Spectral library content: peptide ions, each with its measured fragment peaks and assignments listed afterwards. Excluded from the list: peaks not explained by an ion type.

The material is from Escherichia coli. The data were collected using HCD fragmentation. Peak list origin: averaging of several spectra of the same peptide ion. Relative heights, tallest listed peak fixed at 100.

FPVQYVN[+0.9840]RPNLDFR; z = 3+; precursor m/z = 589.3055
136.076 28% "imm. Y", 175.119 31% "y_1", 217.134 22% "a_2", 245.129 18% "b_2", 322.187 100% "y_2", 343.161 17% "int(NLD)"
459.250 8% "y_7++", 490.230 23% "int(NLDF)", 540.280 11% "y_13+++", 647.831 24% "y_10++", 703.353 17% "y_11-NH3++", 711.860 57% "y_11++"
761.394 45% "y_6", 809.921 13% "y_13++"
How sure: highly likely
Also possible: FPVQYVNRPN[+0.9840]LDFR (less likely)

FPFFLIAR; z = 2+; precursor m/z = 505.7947
112.087 3% "imm. R-NH3", 120.081 100% "imm. F", 157.134 2% "int(IA-CO)", 158.092 7% "y_1-NH3", 175.119 34% "y_1", 185.129 3% "int(IA)"
199.181 4% "int(LI-CO)", 217.134 72% "a_2", 227.176 3% "int(LI)", 229.130 12% "y_2-NH3", 233.165 5% "int(FL-CO)", 245.129 40% "b_2"
246.156 8% "y_2", 261.160 11% "int(FL)", 267.149 10% "int(FF-CO)", 295.144 20% "int(FF)", 342.214 8% "y_3-NH3", 359.240 16% "y_3"
374.244 3% "int(FLI)", 392.197 15% "b_3", 408.228 12% "int(FFL)", 432.261 3% "y_7++", 455.298 3% "y_4-NH3", 472.324 34% "y_4"
602.367 3% "y_5-NH3", 619.393 82% "y_5", 766.461 79% "y_6", 863.514 17% "y_7"
How sure: almost certain